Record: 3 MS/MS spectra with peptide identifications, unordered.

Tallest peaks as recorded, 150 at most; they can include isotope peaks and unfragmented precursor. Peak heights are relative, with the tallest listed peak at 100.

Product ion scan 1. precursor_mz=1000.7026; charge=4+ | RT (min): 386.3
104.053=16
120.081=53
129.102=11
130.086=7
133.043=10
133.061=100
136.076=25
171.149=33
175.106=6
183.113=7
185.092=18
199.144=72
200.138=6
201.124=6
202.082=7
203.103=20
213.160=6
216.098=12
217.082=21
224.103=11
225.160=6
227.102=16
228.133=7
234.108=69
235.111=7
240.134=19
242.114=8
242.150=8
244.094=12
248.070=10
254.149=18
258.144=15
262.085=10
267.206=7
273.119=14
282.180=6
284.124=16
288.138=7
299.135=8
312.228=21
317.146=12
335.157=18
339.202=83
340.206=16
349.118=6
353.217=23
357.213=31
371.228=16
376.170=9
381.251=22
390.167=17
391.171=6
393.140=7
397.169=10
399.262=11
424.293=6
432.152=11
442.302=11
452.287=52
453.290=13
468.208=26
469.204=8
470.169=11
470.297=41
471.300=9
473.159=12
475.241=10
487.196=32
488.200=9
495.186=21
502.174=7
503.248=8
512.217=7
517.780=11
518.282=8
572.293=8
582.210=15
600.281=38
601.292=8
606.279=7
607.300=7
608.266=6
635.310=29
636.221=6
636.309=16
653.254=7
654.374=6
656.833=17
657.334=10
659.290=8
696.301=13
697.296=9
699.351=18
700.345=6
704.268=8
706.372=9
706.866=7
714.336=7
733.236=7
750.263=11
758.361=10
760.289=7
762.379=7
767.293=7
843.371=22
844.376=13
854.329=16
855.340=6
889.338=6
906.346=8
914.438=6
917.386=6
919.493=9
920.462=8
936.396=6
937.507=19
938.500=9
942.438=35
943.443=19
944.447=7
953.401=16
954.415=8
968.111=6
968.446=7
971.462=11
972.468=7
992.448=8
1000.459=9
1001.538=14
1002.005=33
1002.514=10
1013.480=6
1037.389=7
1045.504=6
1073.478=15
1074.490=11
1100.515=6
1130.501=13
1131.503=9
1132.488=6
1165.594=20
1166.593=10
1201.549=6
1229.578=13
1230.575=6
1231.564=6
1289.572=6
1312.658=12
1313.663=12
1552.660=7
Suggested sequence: VVISAPSPDAPMFVMGVNENDYNPGSMNIVSNASC[Carbamidomethyl]TTN, probability 90%
Matched peaks: 133.061 y(1) | 234.108 y(2) | 335.157 y(3) | 495.186 y(4) | 582.210 y(5) | 653.254 y(6) | 767.293 y(7) | 854.329 y(8) | 953.401 y(9) | 1552.660 y(15) | 199.144 b(2) | 312.228 b(3) | 399.262 b(4) | 470.297 b(5) | 654.374 b(7) | 937.507 b(10) | 1165.594 b(12) | 1312.658 b(13) | 216.098 y(2)-H2O | 217.082 y(2)-NH3 | 317.146 y(3)-H2O | 636.221 y(6)-NH3 | 750.263 y(7)-NH3 | 381.251 b(4)-H2O | 452.287 b(5)-H2O | 919.493 b(10)-H2O | 171.149 a(2) | 442.302 a(5) | 175.106 int. TT-CO | 183.113 int. IS-H2O | 185.092 int. PS | 200.138 int. NI-CO | 201.124 int. IS | 202.082 int. SN | 203.103 int. TT | 213.160 int. VI | 224.103 int. PGS-H2O | 228.133 int. NI | 242.114 int. PGS | 244.094 int. NE | 248.070 int. SC[Carbamidomethyl] | 262.085 int. C[Carbamidomethyl]T | 273.119 int. SNA | 284.124 int. PDA | 288.138 int. VMG | 349.118 int. SC[Carbamidomethyl]T | 371.228 int. VISA | 376.170 int. PMF | 393.140 int. NDY | 397.169 int. PSPD | 468.208 int. PSPDA | 473.159 int. NEND | 487.196 int. PGSMN | 512.217 int. PDAPM | 600.281 int. PGSMNI | 606.279 int. PMFVM | 104.053 imm M | 120.081 imm F | 133.043 imm C(cam) | 136.076 imm Y | 235.111 y(2) isotope | 453.290 b(5)-H2O isotope | 471.300 b(5) isotope | 488.200 int. PGSMN isotope | 855.340 y(8) isotope | 1166.593 b(12) isotope | 1313.663 b(13) isotope

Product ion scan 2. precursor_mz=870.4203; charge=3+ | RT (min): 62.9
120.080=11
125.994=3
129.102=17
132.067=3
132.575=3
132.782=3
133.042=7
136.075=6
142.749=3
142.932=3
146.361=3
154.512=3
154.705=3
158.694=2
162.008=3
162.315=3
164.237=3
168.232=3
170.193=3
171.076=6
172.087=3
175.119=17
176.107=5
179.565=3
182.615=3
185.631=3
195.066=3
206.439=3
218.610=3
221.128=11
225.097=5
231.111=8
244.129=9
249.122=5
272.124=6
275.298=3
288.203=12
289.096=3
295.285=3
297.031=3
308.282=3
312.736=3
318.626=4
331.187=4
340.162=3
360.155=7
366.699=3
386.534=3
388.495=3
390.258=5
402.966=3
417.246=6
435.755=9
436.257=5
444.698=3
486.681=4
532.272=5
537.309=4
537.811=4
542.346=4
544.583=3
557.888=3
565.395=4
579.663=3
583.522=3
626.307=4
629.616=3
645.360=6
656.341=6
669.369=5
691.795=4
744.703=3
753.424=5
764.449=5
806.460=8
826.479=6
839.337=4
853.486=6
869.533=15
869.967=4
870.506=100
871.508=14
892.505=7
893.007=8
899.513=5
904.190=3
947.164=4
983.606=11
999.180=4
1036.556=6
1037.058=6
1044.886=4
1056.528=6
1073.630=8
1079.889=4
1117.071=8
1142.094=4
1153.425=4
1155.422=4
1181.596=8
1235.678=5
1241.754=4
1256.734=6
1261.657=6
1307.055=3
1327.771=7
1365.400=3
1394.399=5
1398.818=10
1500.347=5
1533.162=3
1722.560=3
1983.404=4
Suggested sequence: FTEC[Carbamidomethyl]C[Carbamidomethyl]QAADKAAC[Carbamidomethyl]LLPKLDELR, probability 90%
Matched peaks: 175.119 y(1) | 288.203 y(2) | 417.246 y(3) | 532.272 y(4) | 645.360 y(5) | 435.755 y(7)²⁺ | 892.505 y(16)²⁺ | 744.703 y(19)³⁺ | 249.122 b(2) | 853.486 y(7)-NH3 | 231.111 b(2)-H2O | 360.155 b(3)-H2O | 221.128 a(2) | 120.080 imm F | 133.042 imm C(cam) | 436.257 y(7)²⁺ isotope | 893.007 y(16)²⁺ isotope

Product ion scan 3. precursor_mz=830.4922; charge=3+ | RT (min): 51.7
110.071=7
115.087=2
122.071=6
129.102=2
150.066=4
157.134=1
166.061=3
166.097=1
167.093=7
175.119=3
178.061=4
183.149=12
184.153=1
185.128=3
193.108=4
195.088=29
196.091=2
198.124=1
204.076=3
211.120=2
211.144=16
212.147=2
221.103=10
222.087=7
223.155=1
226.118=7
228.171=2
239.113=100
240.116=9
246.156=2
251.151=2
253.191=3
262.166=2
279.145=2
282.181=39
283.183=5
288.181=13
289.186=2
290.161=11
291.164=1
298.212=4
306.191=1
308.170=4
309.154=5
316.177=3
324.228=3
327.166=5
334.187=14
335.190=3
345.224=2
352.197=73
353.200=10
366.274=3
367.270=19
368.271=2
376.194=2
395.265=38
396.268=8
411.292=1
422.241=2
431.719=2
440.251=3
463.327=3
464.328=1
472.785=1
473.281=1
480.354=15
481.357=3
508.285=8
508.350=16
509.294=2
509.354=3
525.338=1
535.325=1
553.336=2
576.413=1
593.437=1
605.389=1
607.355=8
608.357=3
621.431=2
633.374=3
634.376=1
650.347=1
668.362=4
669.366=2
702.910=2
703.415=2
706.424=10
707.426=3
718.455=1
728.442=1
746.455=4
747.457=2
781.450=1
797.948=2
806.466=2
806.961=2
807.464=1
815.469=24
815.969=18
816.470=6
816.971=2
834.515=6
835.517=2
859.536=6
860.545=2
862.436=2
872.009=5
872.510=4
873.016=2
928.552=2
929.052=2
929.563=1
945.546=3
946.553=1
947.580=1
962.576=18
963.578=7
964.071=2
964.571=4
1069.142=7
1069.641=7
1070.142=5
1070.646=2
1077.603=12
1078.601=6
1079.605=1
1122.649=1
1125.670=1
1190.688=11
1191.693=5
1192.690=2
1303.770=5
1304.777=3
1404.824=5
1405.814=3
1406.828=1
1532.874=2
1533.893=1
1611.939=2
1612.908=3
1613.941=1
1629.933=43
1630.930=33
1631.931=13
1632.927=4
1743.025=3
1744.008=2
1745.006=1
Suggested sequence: THLPLALLPQTLLDQKVKVVYV as its M+1 isotope, probability 90%
Matched peaks: 962.576 y(8) | 1077.603 y(9) | 1190.688 y(10) | 1303.770 y(11) | 1404.824 y(12) | 702.910 y(12)²⁺ | 1532.874 y(13) | 1629.933 y(14) | 815.469 y(14)²⁺ | 1743.025 y(15) | 872.009 y(15)²⁺ | 928.552 y(16)²⁺ | 1069.142 y(19)²⁺ | 1125.670 y(20)²⁺ | 239.113 b(2) | 352.197 b(3) | 633.374 b(6) | 746.455 b(7) | 859.536 b(8) | 706.424 b(13)²⁺ | 945.546 y(8)-NH3 | 1611.939 y(14)-H2O | 1612.908 y(14)-NH3 | 806.466 y(14)-H2O²⁺ | 806.961 y(14)-NH3²⁺ | 221.103 b(2)-H2O | 334.187 b(3)-H2O | 728.442 b(7)-H2O | 211.120 a(2) | 718.455 a(7) | 185.128 int. LA | 211.144 int. LP | 411.292 int. LALL | 110.071 imm H | 212.147 int. LP isotope | 240.116 b(2) isotope | 335.190 b(3)-H2O isotope | 353.200 b(3) isotope | 634.376 b(6) isotope | 703.415 y(12)²⁺ isotope | 747.457 b(7) isotope | 807.464 y(14)-NH3²⁺ isotope | 815.969 y(14)²⁺ isotope | 816.470 y(14)²⁺ 2nd isotope | 816.971 y(14)²⁺ 3rd isotope | 860.545 b(8) isotope | 872.510 y(15)²⁺ isotope | 873.016 y(15)²⁺ 2nd isotope | 929.052 y(16)²⁺ isotope | 946.553 y(8)-NH3 isotope | 963.578 y(8) isotope | 1069.641 y(19)²⁺ isotope | 1070.142 y(19)²⁺ 2nd isotope | 1070.646 y(19)²⁺ 3rd isotope | 1078.601 y(9) isotope | 1079.605 y(9) 2nd isotope | 1191.693 y(10) isotope | 1192.690 y(10) 2nd isotope | 1304.777 y(11) isotope | 1630.930 y(14) isotope | 1631.931 y(14) 2nd isotope | 1632.927 y(14) 3rd isotope

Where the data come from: The sample is from Homo sapiens. The spectra were recorded with HCD fragmentation.